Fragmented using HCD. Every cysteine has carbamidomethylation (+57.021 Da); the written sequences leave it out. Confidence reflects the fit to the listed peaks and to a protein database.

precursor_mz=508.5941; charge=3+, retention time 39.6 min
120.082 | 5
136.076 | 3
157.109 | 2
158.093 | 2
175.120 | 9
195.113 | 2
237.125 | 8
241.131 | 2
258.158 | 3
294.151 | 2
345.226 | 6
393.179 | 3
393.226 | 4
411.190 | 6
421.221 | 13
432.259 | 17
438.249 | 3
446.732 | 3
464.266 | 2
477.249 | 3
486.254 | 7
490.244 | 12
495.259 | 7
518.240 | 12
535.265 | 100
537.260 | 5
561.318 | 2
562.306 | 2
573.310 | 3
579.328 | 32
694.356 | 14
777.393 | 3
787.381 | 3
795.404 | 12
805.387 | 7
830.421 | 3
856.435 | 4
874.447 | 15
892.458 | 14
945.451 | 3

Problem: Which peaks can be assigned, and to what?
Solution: 175.120: y1 +R | 345.226: y3 +GL | 432.259: y4 +S | 579.328: y5 +F | 694.356: y6 +D | 795.404: y7 +T | 892.458: y8 +P | 446.732: y8 2+ | 495.259: y9 2+ +P | 258.158: b2 +RT | 421.221: b3 +Y | 535.265: b4 +N | 830.421: b7 +PPT | 945.451: b8 +D | 157.109: y1-H2O | 158.093: y1-NH3 | 561.318: y5-H2O | 562.306: y5-NH3 | 777.393: y7-H2O | 874.447: y8-H2O | 486.254: y9-H2O 2+ | 241.131: b2-NH3 | 518.240: b4-NH3 | 393.226: a3 | 195.113: int. PP | 411.190: int. PPTD | 120.082: immonium F | 136.076: immonium Y

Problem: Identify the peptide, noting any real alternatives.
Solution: RTYNPPTDFSGLR
ID confidence: 0.99

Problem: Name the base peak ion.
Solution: m/z: 535.265 | Ion: b4 | Description: the first 4 residues (RTYN), charge 1+

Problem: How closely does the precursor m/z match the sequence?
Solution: A theoretical m/z of 508.5916 puts the error at +5.0 ppm.

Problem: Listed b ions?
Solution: b2, b3, b4, b7 and b8.

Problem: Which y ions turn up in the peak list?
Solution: y1, y3, y4, y5, y6, y7, y8 and y9.